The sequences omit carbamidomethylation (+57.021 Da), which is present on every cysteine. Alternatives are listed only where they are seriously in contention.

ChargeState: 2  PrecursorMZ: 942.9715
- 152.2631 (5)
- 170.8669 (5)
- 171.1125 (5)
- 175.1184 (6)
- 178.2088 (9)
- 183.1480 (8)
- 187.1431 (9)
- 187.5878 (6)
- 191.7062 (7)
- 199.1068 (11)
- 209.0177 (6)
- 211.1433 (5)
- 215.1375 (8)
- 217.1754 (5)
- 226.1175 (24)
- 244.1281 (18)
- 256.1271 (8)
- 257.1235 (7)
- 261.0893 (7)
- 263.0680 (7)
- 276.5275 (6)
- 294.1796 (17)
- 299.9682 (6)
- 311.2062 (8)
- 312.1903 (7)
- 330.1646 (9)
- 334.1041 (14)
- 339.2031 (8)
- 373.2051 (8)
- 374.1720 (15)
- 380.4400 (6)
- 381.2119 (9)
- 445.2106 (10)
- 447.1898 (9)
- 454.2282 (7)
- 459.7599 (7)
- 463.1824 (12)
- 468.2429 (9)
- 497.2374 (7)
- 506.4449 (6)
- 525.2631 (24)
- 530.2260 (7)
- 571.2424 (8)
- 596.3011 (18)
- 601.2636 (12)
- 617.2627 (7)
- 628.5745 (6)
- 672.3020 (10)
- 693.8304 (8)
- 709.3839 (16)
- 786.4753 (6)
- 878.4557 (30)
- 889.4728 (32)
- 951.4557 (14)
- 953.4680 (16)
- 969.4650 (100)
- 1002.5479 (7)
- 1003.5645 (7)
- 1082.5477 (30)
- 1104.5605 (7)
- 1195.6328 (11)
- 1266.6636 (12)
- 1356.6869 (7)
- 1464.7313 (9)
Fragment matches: {"y_2 +FK": 294.1796, "y_3 +S": 381.2119, "y_4 +S": 468.2429, "y_5 +G": 525.2631, "y_6 +A": 596.3011, "y_7 +L": 709.3839, "y_9 +PM(+31.99)": 969.4650, "y_10 +I": 1082.5477, "y_11 +I": 1195.6328, "y_12 +A": 1266.6636, "b_3 +AAT": 244.1281, "y_9-H2O": 951.4557, "y_14-CH4SO": 1464.7313, "b_3-H2O": 226.1175, "b_4-H2O": 339.2031, "b_5-H2O": 454.2282, "b_6-H2O": 601.2636, "b_7-H2O": 672.3020, "int. IP-CO": 183.1480, "int. TI-CO": 187.1431, "int. IP": 211.1433, "int. TI": 215.1375, "int. PM(+31.99)": 261.0893, "int. DM(+15.99)": 263.0680, "int. TID": 330.1646, "int. DM(+15.99)A": 334.1041, "int. IPM(+31.99)": 374.1720, "int. PM(+31.99)LA": 445.2106, "int. IDM(+15.99)A": 447.1898}
Peptide: AATIDM(+15.99)AIIPM(+31.99)LAGSSFK (fairly high)
Chemical formula: C82H137N19O27S2
Share of listed intensity explained: 60%
From protein: Elongation factor G (fusA, A5FMY3)
Location: 259-276
Taxon: Flavobacterium johnsoniae

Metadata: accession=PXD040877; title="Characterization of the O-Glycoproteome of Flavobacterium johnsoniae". The sample is from Flavobacterium johnsoniae UW101. The protein sample was treated with trypsin for digestion. The instrument was Orbitrap Fusion Lumos.